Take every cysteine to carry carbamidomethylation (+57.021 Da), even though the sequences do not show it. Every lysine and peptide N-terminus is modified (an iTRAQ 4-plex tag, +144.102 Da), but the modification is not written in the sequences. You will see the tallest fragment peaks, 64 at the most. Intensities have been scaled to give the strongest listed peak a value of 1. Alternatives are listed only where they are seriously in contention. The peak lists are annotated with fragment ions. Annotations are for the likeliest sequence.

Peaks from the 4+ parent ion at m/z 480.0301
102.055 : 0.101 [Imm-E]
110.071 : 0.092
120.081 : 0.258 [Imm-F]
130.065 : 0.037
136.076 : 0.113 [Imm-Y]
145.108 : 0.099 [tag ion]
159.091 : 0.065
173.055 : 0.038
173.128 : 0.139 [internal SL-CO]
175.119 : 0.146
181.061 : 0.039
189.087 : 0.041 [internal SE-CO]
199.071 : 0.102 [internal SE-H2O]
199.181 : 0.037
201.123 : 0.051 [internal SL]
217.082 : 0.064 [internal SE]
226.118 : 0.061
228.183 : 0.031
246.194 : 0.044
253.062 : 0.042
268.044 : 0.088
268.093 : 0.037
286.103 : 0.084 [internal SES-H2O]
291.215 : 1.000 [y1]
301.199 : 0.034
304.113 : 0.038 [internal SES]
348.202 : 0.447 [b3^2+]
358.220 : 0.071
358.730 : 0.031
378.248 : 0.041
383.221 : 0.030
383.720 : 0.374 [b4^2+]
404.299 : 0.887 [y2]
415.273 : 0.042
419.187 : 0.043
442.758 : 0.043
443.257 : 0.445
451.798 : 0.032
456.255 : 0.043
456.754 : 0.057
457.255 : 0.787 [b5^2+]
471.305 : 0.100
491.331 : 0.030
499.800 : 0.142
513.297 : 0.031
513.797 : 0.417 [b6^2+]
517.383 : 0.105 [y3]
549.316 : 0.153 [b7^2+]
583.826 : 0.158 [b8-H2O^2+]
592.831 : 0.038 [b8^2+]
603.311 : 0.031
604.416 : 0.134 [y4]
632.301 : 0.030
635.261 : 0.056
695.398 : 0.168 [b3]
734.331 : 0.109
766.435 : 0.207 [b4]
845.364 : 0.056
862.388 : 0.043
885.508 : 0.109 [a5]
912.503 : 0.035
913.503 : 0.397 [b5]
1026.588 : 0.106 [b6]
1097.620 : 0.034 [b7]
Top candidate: KYDAFLASESLIK
Chance of being right: 0.99
Chemical formula: C81[13C]9H145N18[15N]3O24 | Calculated monoisotopic mass: 1916.0984 Da | Cleavages seen: 10 of 12 | Taxon: Mus musculus | Precursor neutral mass: 1916.091 Da | Residues whose order the peaks leave open: K1-D3

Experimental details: In terms of species, the sample is from Mus musculus. Conditions of this sample: material: sperm; itraq mix: Cmtm4 knockout and wild type. Enzyme: trypsin. Analysis was carried out on Q Exactive.